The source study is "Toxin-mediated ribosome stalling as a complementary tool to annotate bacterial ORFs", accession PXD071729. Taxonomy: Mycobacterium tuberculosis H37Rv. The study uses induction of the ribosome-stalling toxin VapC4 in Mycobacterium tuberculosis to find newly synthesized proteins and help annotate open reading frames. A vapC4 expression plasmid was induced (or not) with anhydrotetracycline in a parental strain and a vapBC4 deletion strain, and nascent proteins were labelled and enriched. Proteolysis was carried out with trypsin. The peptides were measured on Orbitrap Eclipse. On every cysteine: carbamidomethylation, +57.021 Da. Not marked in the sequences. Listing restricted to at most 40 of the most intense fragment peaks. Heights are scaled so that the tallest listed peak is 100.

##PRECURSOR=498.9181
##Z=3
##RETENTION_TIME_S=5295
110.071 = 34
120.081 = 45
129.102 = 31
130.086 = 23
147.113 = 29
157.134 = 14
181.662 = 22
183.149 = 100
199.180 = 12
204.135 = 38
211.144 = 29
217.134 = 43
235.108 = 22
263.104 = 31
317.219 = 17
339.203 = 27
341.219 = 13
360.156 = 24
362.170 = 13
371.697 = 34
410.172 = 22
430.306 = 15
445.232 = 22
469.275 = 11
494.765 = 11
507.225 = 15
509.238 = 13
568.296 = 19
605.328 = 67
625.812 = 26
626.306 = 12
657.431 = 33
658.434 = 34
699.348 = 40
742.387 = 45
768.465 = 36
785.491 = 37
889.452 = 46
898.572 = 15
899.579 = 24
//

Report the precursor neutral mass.
The m/z less the proton mass (1.00728), all multiplied by 3, is 1493.732 Da.

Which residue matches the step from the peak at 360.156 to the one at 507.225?
The two peaks differ by 147.069; this matches phenylalanine (F), residue mass 147.068.

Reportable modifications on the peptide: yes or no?
Negative.

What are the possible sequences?
PFDFVFHGGSGSLK
Conf.: secure
Could also be: none close

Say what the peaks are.
147.113: y_1+, 605.328: y_7+, 742.387: y_8+, 371.697: y_8++, 889.452: y_9+, 445.232: y_9++, 494.765: y_10++, 568.296: y_11++, 625.812: y_12++, 699.348: y_13++, 360.156: b_3+, 507.225: b_4+, 129.102: y_1-H2O+, 130.086: y_1-NH3+, 217.134: a_2+, 235.108: int. FD-CO, 263.104: int. FD, 362.170: int. DFV, 410.172: int. FDF, 509.238: int. FDFV, 110.071: immonium H, 120.081: immonium F

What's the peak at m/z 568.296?
m/z 568.296 is identified as y_11++, representing the last 11 residues (FVFHGGSGSLK), charge 2+.